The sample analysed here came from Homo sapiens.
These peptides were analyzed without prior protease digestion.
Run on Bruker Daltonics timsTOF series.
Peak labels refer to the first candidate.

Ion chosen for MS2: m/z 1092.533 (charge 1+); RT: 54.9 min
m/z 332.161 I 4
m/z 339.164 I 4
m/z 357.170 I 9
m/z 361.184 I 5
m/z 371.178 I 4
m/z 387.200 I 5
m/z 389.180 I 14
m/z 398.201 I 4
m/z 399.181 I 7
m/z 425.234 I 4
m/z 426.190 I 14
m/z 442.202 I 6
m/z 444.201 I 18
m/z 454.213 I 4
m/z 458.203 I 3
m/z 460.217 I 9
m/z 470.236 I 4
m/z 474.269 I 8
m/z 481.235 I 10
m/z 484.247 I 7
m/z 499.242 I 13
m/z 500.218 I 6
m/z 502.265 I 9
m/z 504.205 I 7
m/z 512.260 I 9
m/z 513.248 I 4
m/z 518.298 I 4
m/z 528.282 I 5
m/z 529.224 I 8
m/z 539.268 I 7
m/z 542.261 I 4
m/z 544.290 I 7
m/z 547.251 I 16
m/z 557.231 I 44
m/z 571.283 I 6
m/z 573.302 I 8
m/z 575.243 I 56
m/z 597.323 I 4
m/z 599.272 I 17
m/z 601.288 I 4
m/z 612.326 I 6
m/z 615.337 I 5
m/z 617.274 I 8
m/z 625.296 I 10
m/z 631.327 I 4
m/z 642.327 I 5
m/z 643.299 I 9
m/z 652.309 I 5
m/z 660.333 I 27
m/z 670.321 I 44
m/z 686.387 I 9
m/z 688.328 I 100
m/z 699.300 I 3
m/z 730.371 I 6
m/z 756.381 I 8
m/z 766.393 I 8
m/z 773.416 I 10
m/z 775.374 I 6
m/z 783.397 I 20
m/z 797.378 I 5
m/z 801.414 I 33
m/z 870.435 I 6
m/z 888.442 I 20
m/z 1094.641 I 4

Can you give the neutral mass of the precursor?
Neutral mass = 1 × (m/z − 1.00728) = 1091.526 Da.

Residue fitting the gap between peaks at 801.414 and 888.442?
Measured gap 87.028 versus residue mass 87.032: a match to serine (S).

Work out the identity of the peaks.
518.30 y_4 | 357.17 b_4 | 444.20 b_5 +S | 575.24 b_6 +M | 688.33 b_7 +L | 801.41 b_8 +I | 888.44 b_9 +S | 387.20 y_3-18 | 631.33 y_5-18 | 775.37 y_7-18 | 426.19 b_5-18 | 557.23 b_6-18 | 670.32 b_7-18 | 783.40 b_8-18 | 870.44 b_9-18 | 547.25 a_6 | 660.33 a_7 | 773.42 a_8 | 332.16 SML internal | 389.18 LGSM internal

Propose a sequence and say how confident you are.
1. DALGSMLISW: 99%